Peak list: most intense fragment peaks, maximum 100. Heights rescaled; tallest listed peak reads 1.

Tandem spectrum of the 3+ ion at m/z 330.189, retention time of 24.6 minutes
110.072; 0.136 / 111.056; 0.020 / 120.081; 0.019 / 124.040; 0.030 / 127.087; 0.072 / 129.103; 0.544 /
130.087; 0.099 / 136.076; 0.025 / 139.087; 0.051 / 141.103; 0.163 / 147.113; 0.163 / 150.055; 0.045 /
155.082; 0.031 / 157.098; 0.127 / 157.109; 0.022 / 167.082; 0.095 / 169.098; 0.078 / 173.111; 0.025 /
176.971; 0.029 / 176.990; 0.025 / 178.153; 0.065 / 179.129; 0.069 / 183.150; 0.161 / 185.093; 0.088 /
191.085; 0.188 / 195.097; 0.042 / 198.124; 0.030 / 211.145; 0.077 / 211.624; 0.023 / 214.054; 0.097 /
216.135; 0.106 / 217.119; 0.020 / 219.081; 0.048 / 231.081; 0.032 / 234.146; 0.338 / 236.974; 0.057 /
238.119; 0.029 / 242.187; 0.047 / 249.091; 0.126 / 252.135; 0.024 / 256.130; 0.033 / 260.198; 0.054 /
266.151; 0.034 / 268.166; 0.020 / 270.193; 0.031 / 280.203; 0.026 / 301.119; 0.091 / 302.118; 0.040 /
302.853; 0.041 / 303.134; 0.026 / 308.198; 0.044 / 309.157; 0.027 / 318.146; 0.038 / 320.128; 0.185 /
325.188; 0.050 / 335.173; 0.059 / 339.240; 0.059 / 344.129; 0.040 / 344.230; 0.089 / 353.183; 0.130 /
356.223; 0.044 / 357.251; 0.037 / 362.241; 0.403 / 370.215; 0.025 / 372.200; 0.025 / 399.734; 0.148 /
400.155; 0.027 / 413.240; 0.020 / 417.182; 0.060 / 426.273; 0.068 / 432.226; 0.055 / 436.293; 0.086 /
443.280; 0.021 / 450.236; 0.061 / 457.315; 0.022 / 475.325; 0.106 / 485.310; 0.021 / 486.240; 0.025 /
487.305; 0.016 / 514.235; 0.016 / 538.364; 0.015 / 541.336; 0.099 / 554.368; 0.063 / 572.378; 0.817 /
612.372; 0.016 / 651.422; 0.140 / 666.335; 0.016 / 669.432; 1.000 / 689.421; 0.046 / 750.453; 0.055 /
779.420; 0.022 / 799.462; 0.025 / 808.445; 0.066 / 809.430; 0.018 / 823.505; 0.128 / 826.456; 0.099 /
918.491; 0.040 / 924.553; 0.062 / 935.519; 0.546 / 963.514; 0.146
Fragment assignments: y1 147.113 | y2 234.146 | y3 362.241 | y4 475.325 | y5 572.378 | y6 669.432 | b2 249.091 | b3 320.128 | b4 417.182 | b5 514.235 | y1-18 129.103 | y1-17 130.087 | y2-18 216.135 | y2-17 217.119 | y3-18 344.230 | y3-17(2+) 173.111 | y4-18 457.315 | y5-18 554.368 | y6-18 651.422 | y8-64 823.505 | b2-64 185.093 | b2-18 231.081 | b3-64 256.130 | b3-18 302.118 | b4-64 353.183 | b5-64 450.236 | a5 486.240 | internal-AP-28 141.103 | internal-AP 169.098 | internal-PI-28 183.150 | internal-M(ox)A-28 191.085 | internal-PI 211.145 | internal-M(ox)A 219.081 | internal-IK 242.187 | internal-APP 266.151 | internal-PPI 308.198 | internal-PIK 339.240 | internal-PIKS 426.273 | internal-PPIK 436.293
Peptide: TM(ox)APPIKSK
Confidence: 0.99
Monoisotopic mass: 987.5423 Da | Bonds covered: 7 of 8 | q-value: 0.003 | From protein: Ras and Rab interactor 2 (RIN2, Q8WYP3) | Measured neutral mass: 987.545 Da | Residues the ladder does not order: T1-M2

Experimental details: The specimen is from Homo sapiens. Immunopeptidomics of the human ECN90 beta-cell line, resting or exposed to interferon-alpha, to see how the cytokine changes the HLA class I peptide repertoire. Only interferon-alpha-treated runs are present in this subset, with biological replicates split into odd and even HPLC fractions. Recorded for this sample: strain: ECN90 beta-cell line; material: pancreatic beta cells; treatment: interferon-alpha; fraction: even HPLC fractions pool. The workflow contained no protease digestion step. The peptides were measured on Q Exactive HF.